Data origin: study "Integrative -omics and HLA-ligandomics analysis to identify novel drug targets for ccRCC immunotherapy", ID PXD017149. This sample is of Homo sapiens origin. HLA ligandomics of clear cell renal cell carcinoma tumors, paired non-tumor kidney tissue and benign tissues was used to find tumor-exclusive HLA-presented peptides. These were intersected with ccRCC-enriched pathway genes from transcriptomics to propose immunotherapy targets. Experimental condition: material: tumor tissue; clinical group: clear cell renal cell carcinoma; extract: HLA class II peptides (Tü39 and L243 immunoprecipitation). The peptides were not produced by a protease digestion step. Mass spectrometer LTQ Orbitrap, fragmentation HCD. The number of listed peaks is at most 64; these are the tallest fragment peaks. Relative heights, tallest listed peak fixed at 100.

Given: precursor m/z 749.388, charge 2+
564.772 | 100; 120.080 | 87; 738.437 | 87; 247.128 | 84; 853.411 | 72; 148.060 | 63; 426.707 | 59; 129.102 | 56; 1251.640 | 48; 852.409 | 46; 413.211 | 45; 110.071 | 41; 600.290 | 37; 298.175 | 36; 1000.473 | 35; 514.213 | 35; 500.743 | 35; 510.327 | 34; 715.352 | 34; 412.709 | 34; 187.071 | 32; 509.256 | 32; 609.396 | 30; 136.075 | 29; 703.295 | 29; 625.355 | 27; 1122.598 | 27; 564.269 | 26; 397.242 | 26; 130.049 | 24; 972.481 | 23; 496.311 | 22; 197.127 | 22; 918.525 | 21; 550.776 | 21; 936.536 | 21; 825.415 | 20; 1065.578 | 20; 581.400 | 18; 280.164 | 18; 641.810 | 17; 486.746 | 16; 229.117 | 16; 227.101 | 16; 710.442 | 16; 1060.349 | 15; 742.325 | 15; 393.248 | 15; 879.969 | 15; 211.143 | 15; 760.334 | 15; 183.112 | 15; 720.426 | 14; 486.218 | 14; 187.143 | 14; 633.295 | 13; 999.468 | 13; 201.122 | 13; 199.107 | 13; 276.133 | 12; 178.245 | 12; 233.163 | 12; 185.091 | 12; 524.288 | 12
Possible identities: {"LPSIVVEPTEGEVE": "98%"}
Modifications: none | Molecular formula: C66H108N14O25 | Theoretical neutral mass: 1496.7610 Da | Cleavages seen: 10 of 13 | Protein match: Protein LBH (LBH, Q53QV2)
Fragment annotation: y1 148.06; y2 247.13; y7 760.33; b2 211.14; b3 298.18; b5 510.33; b6 609.40; b7 738.44; b9 936.54; b10 1065.58; b11 1122.60; b12 1251.64; y1-H2O 130.05; y2-H2O 229.12; y7-H2O 742.33; b3-H2O 280.16; b4-H2O 393.25; b7-H2O 720.43; b9-H2O 918.53; a6 581.40; a7 710.44; int PSIV 397.24; int PSIVV 496.31; int PTEGE 514.21; int PSIVVE 625.36